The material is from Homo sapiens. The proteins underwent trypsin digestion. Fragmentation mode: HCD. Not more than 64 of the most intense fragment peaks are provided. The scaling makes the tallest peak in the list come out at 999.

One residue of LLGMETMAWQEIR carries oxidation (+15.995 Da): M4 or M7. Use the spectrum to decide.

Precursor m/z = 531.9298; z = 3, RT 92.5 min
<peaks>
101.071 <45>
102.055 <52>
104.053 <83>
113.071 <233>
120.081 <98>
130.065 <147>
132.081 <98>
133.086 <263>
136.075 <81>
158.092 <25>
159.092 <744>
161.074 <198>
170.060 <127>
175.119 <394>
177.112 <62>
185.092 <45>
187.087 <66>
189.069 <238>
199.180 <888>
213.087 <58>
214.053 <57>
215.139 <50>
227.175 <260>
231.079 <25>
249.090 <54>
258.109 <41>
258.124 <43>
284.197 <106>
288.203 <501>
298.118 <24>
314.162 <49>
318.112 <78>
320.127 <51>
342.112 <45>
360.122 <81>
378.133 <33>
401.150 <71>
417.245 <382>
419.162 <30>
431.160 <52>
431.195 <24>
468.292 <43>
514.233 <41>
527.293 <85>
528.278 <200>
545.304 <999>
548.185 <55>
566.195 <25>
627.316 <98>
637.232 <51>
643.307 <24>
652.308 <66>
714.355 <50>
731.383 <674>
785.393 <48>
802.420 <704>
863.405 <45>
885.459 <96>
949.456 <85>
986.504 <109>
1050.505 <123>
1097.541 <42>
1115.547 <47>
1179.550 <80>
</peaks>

The modification sits at M7, so the peptide is LLGMETM(+15.99)AWQEIR. The fragment evidence, y7 at 949.456, y8 at 1050.505 and y9 at 1179.550, agrees with M7 but not with M4.

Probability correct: 99%
Marked peaks:
- y1, 175.119
- y2, 288.203
- y3, 417.245
- y4, 545.304
- y5, 731.383
- y6, 802.420
- y7, 949.456
- y8, 1050.505
- y9, 1179.550
- b2, 227.175
- b3, 284.197
- b8, 863.405
- y1-NH3, 158.092
- y4-H2O, 527.293
- y4-NH3, 528.278
- y5-NH3, 714.355
- y6-NH3, 785.393
- y7-CH4SO, 885.459
- y8-CH4SO, 986.504
- y9-CH4SO, 1115.547
- b6-H2O, 627.316
- a2, 199.180
- internal GM-CO, 161.074
- internal GM, 189.069
- internal TM(+15.99)-H2O, 231.079
- internal TM(+15.99), 249.090
- internal QE, 258.109
- internal AW, 258.124
- internal GME, 318.112
- internal TM(+15.99)A, 320.127
- internal ETM(+15.99)-H2O, 360.122
- internal ETM(+15.99), 378.133
- internal GMET, 419.162
- internal LGME, 431.195
- Imm-Q, 101.071
- Imm-E, 102.055
- Imm-M, 104.053
- Imm-W, 159.092